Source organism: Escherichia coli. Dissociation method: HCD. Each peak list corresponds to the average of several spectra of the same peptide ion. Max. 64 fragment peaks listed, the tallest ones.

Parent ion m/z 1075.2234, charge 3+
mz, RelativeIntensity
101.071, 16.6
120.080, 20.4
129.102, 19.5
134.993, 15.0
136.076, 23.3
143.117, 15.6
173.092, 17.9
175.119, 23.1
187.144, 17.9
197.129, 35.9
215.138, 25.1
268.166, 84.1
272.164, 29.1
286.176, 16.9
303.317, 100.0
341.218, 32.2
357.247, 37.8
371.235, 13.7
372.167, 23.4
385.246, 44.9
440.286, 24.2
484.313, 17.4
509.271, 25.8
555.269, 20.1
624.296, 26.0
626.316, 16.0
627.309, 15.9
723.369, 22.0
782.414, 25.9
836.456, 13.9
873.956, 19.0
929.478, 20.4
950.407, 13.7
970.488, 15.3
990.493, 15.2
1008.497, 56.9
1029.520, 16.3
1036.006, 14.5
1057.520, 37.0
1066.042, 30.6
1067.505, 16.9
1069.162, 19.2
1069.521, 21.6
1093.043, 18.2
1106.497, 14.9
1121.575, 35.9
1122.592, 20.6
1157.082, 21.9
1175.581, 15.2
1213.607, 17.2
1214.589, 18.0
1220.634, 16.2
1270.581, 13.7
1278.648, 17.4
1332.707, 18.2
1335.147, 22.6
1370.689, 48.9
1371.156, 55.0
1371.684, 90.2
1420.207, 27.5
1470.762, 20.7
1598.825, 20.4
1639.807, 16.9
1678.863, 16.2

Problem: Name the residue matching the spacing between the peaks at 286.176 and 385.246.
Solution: The two peaks differ by 99.070; this matches valine (V), residue mass 99.068.

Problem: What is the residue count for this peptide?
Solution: 30 residues in total.

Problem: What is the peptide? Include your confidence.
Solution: LTAVVANELEIMDGKFTGNVIGDIVDAQYK (99%)

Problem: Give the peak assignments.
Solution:
101.071,imm Q
120.080,imm F
129.102,y1-H2O
136.076,imm Y
173.092,internal-TA
187.144,a2
197.129,b2-H2O
215.138,b2
268.166,b3-H2O
272.164,internal-TAV
286.176,b3
341.218,internal-AVVA
357.247,a4
385.246,b4
484.313,b5
509.271,y4
624.296,y5
723.369,y6
836.456,y7
970.488,y18^2
990.493,y9-H2O
1008.497,y9
1036.006,y19^2
1069.521,precursor-NH3^3
1121.575,y10
1122.592,y10 M+1
1157.082,y21^2
1213.607,y22^2
1220.634,y11
1335.147,y24^2
1370.689,y25^2
1420.207,y26^2
1639.807,y15

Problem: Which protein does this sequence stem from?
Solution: Phosphoserine phosphatase (serB, P0AGB0), residues 220 to 249.

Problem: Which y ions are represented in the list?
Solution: y4, y5, y6, y7, y9, y10, y11, y15, y18, y19, y21, y22, y24, y25 and y26.

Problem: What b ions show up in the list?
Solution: b2, b3, b4 and b5.

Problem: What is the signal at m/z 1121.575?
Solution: That peak, m/z 1121.575, is y10: the last 10 residues (IGDIVDAQYK), charge 1+.